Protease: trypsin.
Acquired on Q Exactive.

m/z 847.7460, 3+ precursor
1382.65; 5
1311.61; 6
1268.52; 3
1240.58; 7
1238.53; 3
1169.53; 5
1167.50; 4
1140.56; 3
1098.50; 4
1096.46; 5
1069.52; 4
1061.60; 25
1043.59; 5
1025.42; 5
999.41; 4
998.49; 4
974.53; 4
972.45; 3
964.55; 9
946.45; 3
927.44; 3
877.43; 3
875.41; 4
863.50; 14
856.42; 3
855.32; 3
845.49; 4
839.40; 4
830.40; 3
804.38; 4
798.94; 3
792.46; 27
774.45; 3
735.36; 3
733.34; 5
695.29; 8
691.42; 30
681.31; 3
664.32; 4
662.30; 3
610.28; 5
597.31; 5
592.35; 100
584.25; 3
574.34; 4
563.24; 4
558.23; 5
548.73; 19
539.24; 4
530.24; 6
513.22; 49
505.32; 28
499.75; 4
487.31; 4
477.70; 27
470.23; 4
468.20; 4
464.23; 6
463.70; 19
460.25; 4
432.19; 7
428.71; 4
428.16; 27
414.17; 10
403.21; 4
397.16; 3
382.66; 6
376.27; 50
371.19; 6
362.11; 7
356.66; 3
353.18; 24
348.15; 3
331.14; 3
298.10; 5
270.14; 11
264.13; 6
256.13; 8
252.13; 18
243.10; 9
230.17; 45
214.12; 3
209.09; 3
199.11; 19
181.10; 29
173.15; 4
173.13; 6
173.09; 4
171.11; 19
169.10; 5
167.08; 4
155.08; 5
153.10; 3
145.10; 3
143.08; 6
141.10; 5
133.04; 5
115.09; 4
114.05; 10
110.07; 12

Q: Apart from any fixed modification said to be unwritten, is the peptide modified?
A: Yes, the peptide is modified: acetylation on the N-terminus, phosphorylation on S5, carbamidomethylation on C9 and a TMT 6/10/11-plex tag on K22.

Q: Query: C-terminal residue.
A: K, lysine.

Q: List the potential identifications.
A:
1. [+42.0106]-AEPPS[+79.9663]PVHC[+57.0215]VAAAAPTATVSEK[+229.1629] [0.99]

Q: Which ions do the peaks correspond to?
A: y3 at 592.35, y1 at 376.27, tag ion at 230.17, y4 at 691.42, y2 at 505.32, y5 at 792.46, y8 at 1061.60, internal-APT-H2O at 252.13, y6 at 863.50, imm H at 110.07, internal-APT at 270.14, b1 at 114.05, y7 at 964.55, b2 at 243.10, internal-PPS[+79.9663]PVH at 695.29, internal-PPS[+79.9663] at 362.11, b12-H3PO4 at 1240.58, internal-PTAT at 371.19, b13-H3PO4 at 1311.61, internal-PPS[+79.9663]PV at 558.23, y8-H2O at 1043.59, b14-H3PO4 at 1382.65, b11-H3PO4 at 1169.53, imm C(cam) at 133.04, internal-PVHC[+57.0215]VA at 664.32, b8-H3PO4 at 839.40, y6-H2O at 845.49, internal-HC[+57.0215]VA at 468.20, b10-H3PO4 at 1098.50, y3-H2O at 574.34, y2-H2O at 487.31, internal-VHC[+57.0215] at 397.16, internal-AAA at 214.12, y5-H2O at 774.45, internal-C[+57.0215]VA at 331.14

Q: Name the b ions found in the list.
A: b1 and b2.

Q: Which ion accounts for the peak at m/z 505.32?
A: The peak at m/z 505.32 is the ion y2, which here means the last 2 residues (EK), charge 1+.

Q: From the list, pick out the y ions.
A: y1, y2, y3, y4, y5, y6, y7 and y8.